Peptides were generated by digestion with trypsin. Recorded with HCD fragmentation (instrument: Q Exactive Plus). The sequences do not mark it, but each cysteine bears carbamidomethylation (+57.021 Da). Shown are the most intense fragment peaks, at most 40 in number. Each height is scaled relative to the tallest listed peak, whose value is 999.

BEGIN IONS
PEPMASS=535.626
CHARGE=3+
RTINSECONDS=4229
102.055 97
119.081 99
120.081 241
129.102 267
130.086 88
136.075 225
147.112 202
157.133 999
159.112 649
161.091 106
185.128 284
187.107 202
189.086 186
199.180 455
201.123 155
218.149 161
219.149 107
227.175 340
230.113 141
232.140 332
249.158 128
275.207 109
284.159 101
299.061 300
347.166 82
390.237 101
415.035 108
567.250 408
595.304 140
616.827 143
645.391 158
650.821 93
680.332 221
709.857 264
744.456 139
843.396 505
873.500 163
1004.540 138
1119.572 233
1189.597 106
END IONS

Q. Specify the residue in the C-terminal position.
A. K (lysine).

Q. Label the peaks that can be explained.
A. y1 = 147.112, y2 = 275.207, y5 = 645.391, y6 = 744.456, y7 = 873.500, y8 = 1004.540, y9 = 1119.572, y10++ = 616.827, b2 = 185.128, y1-H2O = 129.102, y1-NH3 = 130.086, b8-H2O = 843.396, a2 = 157.133, imm E = 102.055

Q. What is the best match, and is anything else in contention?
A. ALSTLDMEVEQIKK
Match confidence: 0.99

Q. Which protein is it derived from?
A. glutamine--fructose-6-phosphate transaminase (isomerizing) (AXG93_1587s1310, A0A176WP27), residues 312 to 325.